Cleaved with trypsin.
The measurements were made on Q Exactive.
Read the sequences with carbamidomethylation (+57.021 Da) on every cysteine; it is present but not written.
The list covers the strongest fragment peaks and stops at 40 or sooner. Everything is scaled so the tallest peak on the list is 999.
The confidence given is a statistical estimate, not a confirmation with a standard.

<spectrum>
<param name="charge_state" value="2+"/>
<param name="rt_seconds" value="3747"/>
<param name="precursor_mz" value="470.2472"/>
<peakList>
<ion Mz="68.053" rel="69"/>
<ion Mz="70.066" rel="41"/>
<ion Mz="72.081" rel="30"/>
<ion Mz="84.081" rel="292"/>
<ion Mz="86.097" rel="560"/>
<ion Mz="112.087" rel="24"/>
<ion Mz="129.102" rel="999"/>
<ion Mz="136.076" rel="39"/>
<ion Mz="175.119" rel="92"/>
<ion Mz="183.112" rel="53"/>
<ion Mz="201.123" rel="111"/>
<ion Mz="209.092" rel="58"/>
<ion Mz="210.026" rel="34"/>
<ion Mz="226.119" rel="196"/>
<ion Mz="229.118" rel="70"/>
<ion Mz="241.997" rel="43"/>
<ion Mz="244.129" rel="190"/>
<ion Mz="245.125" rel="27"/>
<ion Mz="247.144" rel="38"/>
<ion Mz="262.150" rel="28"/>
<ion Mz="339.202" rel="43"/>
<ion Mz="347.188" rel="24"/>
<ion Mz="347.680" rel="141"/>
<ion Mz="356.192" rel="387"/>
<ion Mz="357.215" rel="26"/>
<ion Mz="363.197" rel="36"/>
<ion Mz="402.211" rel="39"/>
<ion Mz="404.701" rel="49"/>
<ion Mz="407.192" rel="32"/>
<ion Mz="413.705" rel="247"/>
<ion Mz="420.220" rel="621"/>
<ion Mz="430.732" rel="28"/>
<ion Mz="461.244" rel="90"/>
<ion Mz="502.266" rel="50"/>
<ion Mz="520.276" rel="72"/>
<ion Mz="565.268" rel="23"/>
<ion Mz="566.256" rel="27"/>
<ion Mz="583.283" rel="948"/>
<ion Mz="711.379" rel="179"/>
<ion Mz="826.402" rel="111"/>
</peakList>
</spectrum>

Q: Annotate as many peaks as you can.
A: y1 +R = 175.119, y2 +S = 262.150, y3 +T = 363.197, y4 +G = 420.220, y5 +Y = 583.283, y6 +K = 711.379, y6++ = 356.192, y7 +D = 826.402, y7++ = 413.705, b2 +LD = 229.118, b3 +K = 357.215, b4 +Y = 520.276, y2-NH3 = 245.125, y4-H2O = 402.211, y5-H2O = 565.268, y5-NH3 = 566.256, y6-H2O++ = 347.188, y6-NH3++ = 347.680, y7-H2O++ = 404.701, b3-H2O = 339.202, b4-H2O = 502.266, a2 = 201.123, precursor-H2O++ = 461.244, internal-DK = 244.129, internal-DKY = 407.192, immonium K-NH3 = 84.081, immonium L/I = 86.097, immonium R-NH3 = 112.087, immonium Y = 136.076

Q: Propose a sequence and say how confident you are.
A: LDKYGTSR (99%)

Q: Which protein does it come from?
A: Pyruvate dehydrogenase E1 component subunit beta (C3747_20g79, A0A2V2XA32, Trypanosoma cruzi), residues 63 to 70 (other genes whose proteins hold it: 1).

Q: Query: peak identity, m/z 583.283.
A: That peak, m/z 583.283, is y5: the last 5 residues (YGTSR), charge 1+.